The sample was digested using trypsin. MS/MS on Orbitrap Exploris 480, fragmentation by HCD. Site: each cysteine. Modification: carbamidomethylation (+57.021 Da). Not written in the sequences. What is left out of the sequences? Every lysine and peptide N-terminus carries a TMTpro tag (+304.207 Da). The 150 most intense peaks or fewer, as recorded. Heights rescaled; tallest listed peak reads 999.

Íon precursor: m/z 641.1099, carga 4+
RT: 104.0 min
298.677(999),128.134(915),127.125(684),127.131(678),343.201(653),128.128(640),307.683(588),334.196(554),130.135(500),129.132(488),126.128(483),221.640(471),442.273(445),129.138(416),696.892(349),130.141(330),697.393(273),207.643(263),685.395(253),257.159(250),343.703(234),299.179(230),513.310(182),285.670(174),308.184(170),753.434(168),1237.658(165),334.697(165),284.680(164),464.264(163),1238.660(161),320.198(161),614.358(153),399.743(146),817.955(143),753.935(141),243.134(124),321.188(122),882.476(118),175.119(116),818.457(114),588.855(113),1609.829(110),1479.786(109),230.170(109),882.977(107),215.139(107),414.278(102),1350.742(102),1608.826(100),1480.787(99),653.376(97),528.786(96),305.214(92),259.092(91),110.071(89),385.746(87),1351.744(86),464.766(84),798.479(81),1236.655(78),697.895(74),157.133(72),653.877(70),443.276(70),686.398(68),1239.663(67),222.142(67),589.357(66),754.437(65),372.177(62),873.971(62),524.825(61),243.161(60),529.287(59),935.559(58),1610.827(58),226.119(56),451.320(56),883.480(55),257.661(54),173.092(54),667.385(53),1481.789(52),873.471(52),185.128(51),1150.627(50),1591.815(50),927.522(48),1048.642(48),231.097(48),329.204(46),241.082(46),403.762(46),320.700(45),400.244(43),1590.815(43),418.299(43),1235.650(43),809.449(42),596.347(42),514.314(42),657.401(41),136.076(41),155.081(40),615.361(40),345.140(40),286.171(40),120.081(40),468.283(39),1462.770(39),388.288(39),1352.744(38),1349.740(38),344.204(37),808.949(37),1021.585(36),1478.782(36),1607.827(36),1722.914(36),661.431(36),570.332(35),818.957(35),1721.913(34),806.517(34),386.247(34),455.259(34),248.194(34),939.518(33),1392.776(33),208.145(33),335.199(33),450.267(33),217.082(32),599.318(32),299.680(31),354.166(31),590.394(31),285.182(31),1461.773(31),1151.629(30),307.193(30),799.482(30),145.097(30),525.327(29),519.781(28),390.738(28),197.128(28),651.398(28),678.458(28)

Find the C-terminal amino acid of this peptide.
That is arginine (R).

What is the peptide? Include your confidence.
* HATALEELSEQLEQAKR | confident

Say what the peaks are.
Imm-H at 110.071, reporter ion at 126.128, reporter ion at 127.125, reporter ion at 127.131, reporter ion at 128.128, reporter ion at 128.134, reporter ion at 129.132, reporter ion at 129.138, reporter ion at 130.135, reporter ion at 130.141, AT-CO internal at 145.097, AT-H2O internal at 155.081, AL-CO internal at 157.133, AT internal at 173.092, y1 at 175.119, AL internal at 185.128, LE-CO internal at 215.139, SE internal at 217.082, b1²⁺ at 221.640, b1²⁺+i at 222.142, EE-CO internal at 231.097, EE-H2O internal at 241.082, LE internal at 243.134, b2²⁺ at 257.159, b2²⁺+i at 257.661, EE internal at 259.092, b3-H2O²⁺ at 298.677, b3-H2O²⁺+i at 299.179, b3-H2O²⁺+2i at 299.680, whole tag at 305.214, b3²⁺ at 307.683, b3²⁺+i at 308.184, b4-H2O²⁺ at 334.196, b4-H2O²⁺+i at 334.697, b4-H2O²⁺+2i at 335.199, b4²⁺ at 343.201, b4²⁺+i at 343.703, b4²⁺+2i at 344.204, SEQ internal at 345.140, LEE-H2O internal at 354.166, LEE internal at 372.177, b5-H2O²⁺ at 390.738, b5²⁺ at 399.743, b5²⁺+i at 400.244, y4²⁺ at 403.762, a1 at 414.278, b1 at 442.273, b1+i at 443.276, b6-H2O²⁺ at 455.259, b6²⁺ at 464.264, b6²⁺+i at 464.766, y5²⁺ at 468.283, b2 at 513.310, b2+i at 514.314, b7-H2O²⁺ at 519.781, y6²⁺ at 524.825, y6²⁺+i at 525.327, b7²⁺ at 528.786, b7²⁺+i at 529.287, y7²⁺ at 588.855, y7²⁺+i at 589.357, y2-NH3 at 590.394, b3-H2O at 596.347, b3 at 614.358, b3+i at 615.361, y8²⁺ at 653.376, y8²⁺+i at 653.877, a4 at 657.401, y3-NH3 at 661.431, b4-H2O at 667.385, y3 at 678.458, b4 at 685.395, b4+i at 686.398, y9²⁺ at 696.892, y9²⁺+i at 697.393, y9²⁺+2i at 697.895, y10²⁺ at 753.434, y10²⁺+i at 753.935, y10²⁺+2i at 754.437, b5 at 798.479, b5+i at 799.482, y4 at 806.517, y11-H2O²⁺ at 808.949, y11-NH3²⁺ at 809.449, y11²⁺ at 817.955, y11²⁺+i at 818.457, y11²⁺+2i at 818.957, y12-H2O²⁺ at 873.471, y12-NH3²⁺ at 873.971, y12²⁺ at 882.476, y12²⁺+i at 882.977, y12²⁺+2i at 883.480, b6 at 927.522, y5 at 935.559, y6 at 1048.642, y9 at 1392.776, b12-NH3 at 1609.829, b12-NH3+i at 1610.827

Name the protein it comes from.
Myosin-10 (MYH10, P35580), residues 1201 to 1217.

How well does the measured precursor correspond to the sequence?
The m/z should be 641.1099 in theory, so the error is 0.0 ppm.